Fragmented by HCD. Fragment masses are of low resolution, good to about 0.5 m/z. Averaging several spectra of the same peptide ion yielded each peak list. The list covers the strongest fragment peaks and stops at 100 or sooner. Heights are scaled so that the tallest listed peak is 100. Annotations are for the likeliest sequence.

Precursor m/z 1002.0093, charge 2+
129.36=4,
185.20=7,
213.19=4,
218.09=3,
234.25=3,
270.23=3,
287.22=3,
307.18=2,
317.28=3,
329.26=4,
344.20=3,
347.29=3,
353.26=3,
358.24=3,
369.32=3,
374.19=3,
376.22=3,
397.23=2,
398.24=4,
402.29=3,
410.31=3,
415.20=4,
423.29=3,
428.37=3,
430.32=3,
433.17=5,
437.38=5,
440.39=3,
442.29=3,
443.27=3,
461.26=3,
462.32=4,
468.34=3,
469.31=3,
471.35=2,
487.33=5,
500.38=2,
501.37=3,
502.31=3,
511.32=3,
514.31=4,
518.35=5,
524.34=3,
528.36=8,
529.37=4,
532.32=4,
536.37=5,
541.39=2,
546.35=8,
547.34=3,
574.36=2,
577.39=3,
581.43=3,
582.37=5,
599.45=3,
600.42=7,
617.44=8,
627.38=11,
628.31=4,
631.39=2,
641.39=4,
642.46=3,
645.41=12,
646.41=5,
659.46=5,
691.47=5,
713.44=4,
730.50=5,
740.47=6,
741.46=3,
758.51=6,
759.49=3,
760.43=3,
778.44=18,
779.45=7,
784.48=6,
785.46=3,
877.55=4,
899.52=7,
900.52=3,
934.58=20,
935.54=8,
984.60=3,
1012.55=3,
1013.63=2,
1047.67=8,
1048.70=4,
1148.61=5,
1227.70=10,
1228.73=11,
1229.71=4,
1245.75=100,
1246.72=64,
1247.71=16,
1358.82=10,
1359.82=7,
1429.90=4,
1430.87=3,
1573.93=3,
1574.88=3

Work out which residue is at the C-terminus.
The residue is lysine (K).

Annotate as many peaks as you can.
234.25 [y2], 347.29 [y3], 462.32 [y4], 577.39 [y5], 691.47 [y6], 778.44 [y7], 877.55 [y8], 934.58 [y9], 1047.67 [y10], 524.34 [y10++], 1148.61 [y11], 1245.75 [y12], 1358.82 [y13], 1429.90 [y14], 1573.93 [y16], 213.19 [b2], 270.23 [b3], 430.32 [b4], 487.33 [b5], 574.36 [b6], 645.41 [b7], 758.51 [b8], 760.43 [y7-H2O], 1227.70 [y12-H2O], 1228.73 [y12-NH3], 469.31 [b5-H2O], 627.38 [b7-H2O], 740.47 [b8-H2O], 185.20 [a2], 402.29 [a4], 546.35 [a6], 617.44 [a7], 730.50 [a8], 628.31 [b7-H2O isotope], 646.41 [b7 isotope], 759.49 [b8 isotope], 779.45 [y7 isotope], 935.54 [y9 isotope], 1048.70 [y10 isotope], 1229.71 [y12-NH3 isotope], 1246.72 [y12 isotope], 1359.82 [y13 isotope], 1430.87 [y14 isotope], 1574.88 [y16 isotope]

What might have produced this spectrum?
LVGC(+57.02)GSAIPTLGVSNDDLSK (confidence 0.99)

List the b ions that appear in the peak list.
b2, b3, b4, b5, b6, b7 and b8.

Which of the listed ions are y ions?
y2, y3, y4, y5, y6, y7, y8, y9, y10, y11, y12, y13, y14 and y16.

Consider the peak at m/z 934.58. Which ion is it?
m/z 934.58: y9, the last 9 residues (GVSNDDLSK), charge 1+.

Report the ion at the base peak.
The peak at m/z 1245.75 is the ion y12, which here means the last 12 residues (PTLGVSNDDLSK), charge 1+.